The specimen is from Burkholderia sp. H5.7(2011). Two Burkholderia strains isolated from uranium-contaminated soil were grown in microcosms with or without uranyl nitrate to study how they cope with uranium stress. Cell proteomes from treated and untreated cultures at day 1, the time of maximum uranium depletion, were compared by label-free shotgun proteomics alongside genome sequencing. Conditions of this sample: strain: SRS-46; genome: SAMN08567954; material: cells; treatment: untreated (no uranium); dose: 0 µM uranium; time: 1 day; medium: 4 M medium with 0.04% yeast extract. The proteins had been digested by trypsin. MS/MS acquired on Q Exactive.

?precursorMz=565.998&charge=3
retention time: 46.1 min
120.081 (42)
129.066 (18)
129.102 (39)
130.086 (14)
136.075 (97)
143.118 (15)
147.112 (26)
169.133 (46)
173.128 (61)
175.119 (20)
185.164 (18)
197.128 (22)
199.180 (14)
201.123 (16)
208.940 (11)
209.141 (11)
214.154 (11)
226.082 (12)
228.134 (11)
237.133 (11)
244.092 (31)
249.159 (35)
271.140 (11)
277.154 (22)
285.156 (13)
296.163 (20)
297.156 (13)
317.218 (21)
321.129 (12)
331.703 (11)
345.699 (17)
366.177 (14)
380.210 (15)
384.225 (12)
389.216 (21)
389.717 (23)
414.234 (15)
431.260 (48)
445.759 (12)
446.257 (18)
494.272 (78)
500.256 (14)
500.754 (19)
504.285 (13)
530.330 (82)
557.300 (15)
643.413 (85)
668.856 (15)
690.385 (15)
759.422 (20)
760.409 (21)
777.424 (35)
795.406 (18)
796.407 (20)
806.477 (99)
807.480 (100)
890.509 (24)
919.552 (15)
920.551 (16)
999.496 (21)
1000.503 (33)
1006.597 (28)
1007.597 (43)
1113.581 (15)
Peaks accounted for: {"y(1)+ +K": 147.112, "y(3)+ +GI": 317.218, "y(4)+ +N": 431.260, "y(5)+ +V": 530.330, "y(6)+ +L": 643.413, "y(7)+ +Y": 806.477, "y(8)+ +I": 919.552, "y(9)+ +S": 1006.597, "b(4)+": 494.272, "b(5)++ +P": 296.163, "b(6)+ +V": 690.385, "b(6)++": 345.699, "b(7)+ +S": 777.424, "b(7)++": 389.216, "b(8)+ +I": 890.509, "b(8)++": 445.759, "y(1)-H2O+": 129.102, "y(1)-NH3+": 130.086, "y(4)-NH3+": 414.234, "b(7)-H2O+": 759.422, "b(7)-H2O++": 380.210, "internal VP-CO": 169.133, "internal SI-CO": 173.128, "internal VP": 197.128, "internal SI": 201.123, "internal HV-CO": 209.141, "internal HV": 237.133, "internal IY-CO": 249.159, "internal VNG": 271.140, "internal IY": 277.154, "internal NGI": 285.156, "internal EHV": 366.177, "internal LVNG": 384.225, "Y immonium": 136.075, "y(7)+ isotope": 807.480, "y(8)+ isotope": 920.551}
Best hit: KEHVPVSIYLVNGIK (99%)
Calculated monoisotopic mass: 1694.9719 Da
Bonds covered: 10 of 14
Protein match: RNA-binding protein Hfq (hfq, A0A0J5WX68)
Position in protein: 18-32
Observed mass: 1694.972 Da
Order not fixed by the main ion series: K1-V4, G13-I14
Probable co-eluting peptide: GDAVQLIGFGSFGSGKR, charge 3, m/z 565.96; its peaks: y(1)+ 175.119, b(3)+ 244.092, y(5)+ 504.285, y(8)+ 795.406, y(10)+ 999.496